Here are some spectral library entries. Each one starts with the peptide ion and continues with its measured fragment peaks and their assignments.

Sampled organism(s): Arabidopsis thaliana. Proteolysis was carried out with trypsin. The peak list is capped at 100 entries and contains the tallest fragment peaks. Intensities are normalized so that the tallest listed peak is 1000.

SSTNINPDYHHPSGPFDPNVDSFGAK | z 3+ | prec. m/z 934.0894
147.076   25 [a2+]
147.112   54 [y1+]
169.134   25
171.092   36
175.071   66 [b2+]
175.119   18
197.128   27
198.087   56 [internal TN-H2O]
200.139   71 [y2-H2O+]
212.103   59 [internal NP]
216.097   197 [internal TN]
218.149   43 [y2+]
228.134   54 [internal NI]
235.120   26 [internal HP]
240.098   53
244.165   53
258.107   100 [b3-H2O+]
266.150   17
268.165   53
275.126   32 [internal HH]
275.171   75 [y3+]
282.181   24
303.130   21 [internal STN]
309.120   18
311.172   44 [internal PNV]
327.131   27 [internal NPD]
329.182   48 [internal TNI]
339.202   73
341.218   76
344.155   23
345.139   23
354.141   58
360.159   18
372.150   176 [b4-H2O+]
373.133   38 [b4-NH3+]
390.161   231 [b4+]
404.188   17
410.238   20
422.241   73 [y4+]
426.198   59 [internal DPNV]
438.188   21 [internal YHH]
438.272   22
452.218   129
458.229   72
468.217   29
475.249   118 [a5+]
481.312   23
485.233   63 [b5-H2O+]
486.220   83 [b5-NH3+]
503.245   183 [b5+]
509.264   176 [y5+]
513.213   62 [internal PDYH]
555.239   26
582.247   34
600.263   107 [b6-NH3+]
617.292   58 [b6+]
622.269   107
624.297   81 [y6+]
627.253   67
650.267   258 [internal PDYHH]
717.325   18
736.317   62
747.303   20
764.306   158
767.862   145 [y15++]
788.335   22
806.369   32
827.881   19 [y16-NH3++]
837.881   32
842.414   17
854.431   59
870.387   23
876.395   33 [b16++]
893.879   39
903.430   210
975.556   79
986.456   167 [y18++]
991.453   22
1038.449   25
1049.488   74 [y10+]
1070.561   20
1083.497   66 [y20-H2O++]
1092.487   943 [y20++]
1127.555   18
1141.024   61
1149.512   736 [y21++]
1154.499   129
1183.586   31
1191.670   75
1202.612   1000
1211.547   25
1250.521   283
1266.561   96 [b11+]
1293.631   63 [y12+]
1350.635   90 [y13+]
1359.762   289
1364.563   221
1388.698   47
1437.667   82 [y14+]
1534.717   731 [y15+]
Confidence: 99%

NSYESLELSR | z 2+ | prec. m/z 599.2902
142.042   52
157.061   58
174.088   128 [a2+]
175.120   184 [y1+]
184.073   102 [b2-H2O+]
201.125   79 [internal SL]
202.083   207 [b2+]
204.134   62
217.003   59
223.108   95
240.134   64
261.802   61
262.149   81 [y2+]
347.135   110 [b3-H2O+]
365.146   163 [b3+]
375.236   92 [y3+]
504.282   238 [y4+]
549.804   147
578.283   107
617.361   173 [y5+]
704.392   830 [y6+]
746.453   139
815.427   122 [y7-H2O+]
833.438   1000 [y7+]
880.429   114
996.494   620 [y8+]
1001.537   130
1093.502   122
Confidence: 99%